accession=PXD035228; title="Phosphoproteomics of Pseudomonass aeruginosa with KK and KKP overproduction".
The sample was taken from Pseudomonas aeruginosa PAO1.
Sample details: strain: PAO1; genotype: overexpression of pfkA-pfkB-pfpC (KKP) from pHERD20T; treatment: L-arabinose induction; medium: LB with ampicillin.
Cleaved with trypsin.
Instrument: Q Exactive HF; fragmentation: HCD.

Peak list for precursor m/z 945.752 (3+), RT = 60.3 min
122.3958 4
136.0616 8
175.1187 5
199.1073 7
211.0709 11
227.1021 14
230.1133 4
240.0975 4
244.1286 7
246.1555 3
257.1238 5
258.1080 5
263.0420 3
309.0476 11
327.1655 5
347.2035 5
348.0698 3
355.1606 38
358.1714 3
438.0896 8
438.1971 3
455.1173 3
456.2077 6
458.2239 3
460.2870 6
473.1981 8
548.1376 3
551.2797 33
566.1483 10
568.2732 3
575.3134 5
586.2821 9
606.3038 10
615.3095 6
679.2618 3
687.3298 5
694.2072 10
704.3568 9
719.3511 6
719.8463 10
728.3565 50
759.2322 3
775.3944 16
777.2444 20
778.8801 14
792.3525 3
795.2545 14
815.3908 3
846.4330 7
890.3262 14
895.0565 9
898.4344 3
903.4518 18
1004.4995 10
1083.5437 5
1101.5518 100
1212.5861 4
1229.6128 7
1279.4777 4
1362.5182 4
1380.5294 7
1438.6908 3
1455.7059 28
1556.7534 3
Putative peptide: [+42.0106]-ADEQQT[+79.9663]LDQQTPEQPTGAAEDLTAR
Estimated probability: 0.99
Mods: acetylation on the N-terminus and phosphorylation on T6 | Elemental formula: C112H180N33O51P | Share of listed intensity explained: 83% | Cleavages seen: 15 of 24 | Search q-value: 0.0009 | Precursor neutral mass: 2834.234 Da
Matched peaks:
122.3958 4 ?
136.0616 8 ?
175.1187 5 y1
199.1073 7 int(TP)
211.0709 11 b2-H2O
227.1021 14 int(PE)
230.1133 4 int(QT)
240.0975 4 int(EQ-H2O)
244.1286 7 ?
246.1555 3 y2
257.1238 5 int(QQ)
258.1080 5 int(EQ)
263.0420 3 ?
309.0476 11 ?
327.1655 5 int(QTP)
347.2035 5 y3
348.0698 3 ?
355.1606 38 int(PEQ)
358.1714 3 int(QQT)
438.0896 8 ?
438.1971 3 ?
455.1173 3 ?
456.2077 6 int(QTPE)
458.2239 3 ?
460.2870 6 y4
473.1981 8 int(DQQT)
548.1376 3 ?
551.2797 33 y11²⁺
566.1483 10 ?
568.2732 3 ?
575.3134 5 y5
586.2821 9 ?
606.3038 10 y12-H2O²⁺
615.3095 6 y12²⁺
679.2618 3 ?
687.3298 5 y6-NH3
694.2072 10 ?
704.3568 9 y6
719.3511 6 y14-H2O²⁺
719.8463 10 y14-NH3²⁺
728.3565 50 y14²⁺
759.2322 3 ?
775.3944 16 y7
777.2444 20 b6-H2O
778.8801 14 y15²⁺
792.3525 3 ?
795.2545 14 b6
815.3908 3 ?
846.4330 7 y8
890.3262 14 b7-H2O
895.0565 9 ?
898.4344 3 ?
903.4518 18 y9
1004.4995 10 y10
1083.5437 5 y11-H2O
1101.5518 100 y11
1212.5861 4 y12-NH3
1229.6128 7 y12
1279.4777 4 b10
1362.5182 4 b11-H2O
1380.5294 7 b11
1438.6908 3 y14-NH3
1455.7059 28 y14
1556.7534 3 y15